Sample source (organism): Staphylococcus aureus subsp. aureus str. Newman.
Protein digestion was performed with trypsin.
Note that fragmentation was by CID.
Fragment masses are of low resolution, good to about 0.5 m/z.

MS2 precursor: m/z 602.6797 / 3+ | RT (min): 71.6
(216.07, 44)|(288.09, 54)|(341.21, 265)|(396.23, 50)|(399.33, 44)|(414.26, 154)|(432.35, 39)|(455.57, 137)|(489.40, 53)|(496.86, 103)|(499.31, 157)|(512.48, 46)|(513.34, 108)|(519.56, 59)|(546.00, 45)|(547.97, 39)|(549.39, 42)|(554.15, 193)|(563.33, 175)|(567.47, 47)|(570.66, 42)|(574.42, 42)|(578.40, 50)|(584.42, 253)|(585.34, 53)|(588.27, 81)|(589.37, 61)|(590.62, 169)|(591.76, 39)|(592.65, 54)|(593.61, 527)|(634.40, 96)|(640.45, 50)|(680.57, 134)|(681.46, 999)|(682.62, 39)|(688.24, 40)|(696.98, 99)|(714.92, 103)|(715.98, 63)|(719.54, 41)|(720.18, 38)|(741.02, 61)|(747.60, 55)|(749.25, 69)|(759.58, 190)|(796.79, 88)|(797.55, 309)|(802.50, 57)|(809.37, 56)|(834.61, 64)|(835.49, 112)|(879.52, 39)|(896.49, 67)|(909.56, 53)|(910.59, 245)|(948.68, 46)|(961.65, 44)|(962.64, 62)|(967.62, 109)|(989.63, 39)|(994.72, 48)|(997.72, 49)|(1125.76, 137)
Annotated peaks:
681.46 → y6
797.55 → b7
341.21 → y6 2+
584.42 → y5
910.59 → b8
563.33 → b10 2+
499.31 → b9 2+
414.26 → y3
1125.76 → b10
835.49 → y15 2+
513.34 → y4
696.98 → b13 2+
634.40 → b6 or y11-H2O 2+
896.49 → y8
747.60 → b14 2+
585.34 → y5 isotope
396.23 → y3-H2O
997.72 → b9
399.33 → b7 2+
682.62 → y6 isotope
879.52 → y8-NH3
Shortlist:
1. K[Label:13C(6)15N(2)]AAEILYISQPAVTQR[Label:13C(6)15N(4)] - confident
Elemental formula: C68[13C]12H134N16[15N]6O24; Calculated mass: 1805.0166 Da; Precursor mass error: +0.4 ppm; Explained intensity: 51%; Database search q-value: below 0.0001; Protein: Uncharacterized protein (NWMN_0641, A0A0H3KEX5); Species: Staphylococcus aureus; Stretches of unproven order: A2-Y7, Q15-R16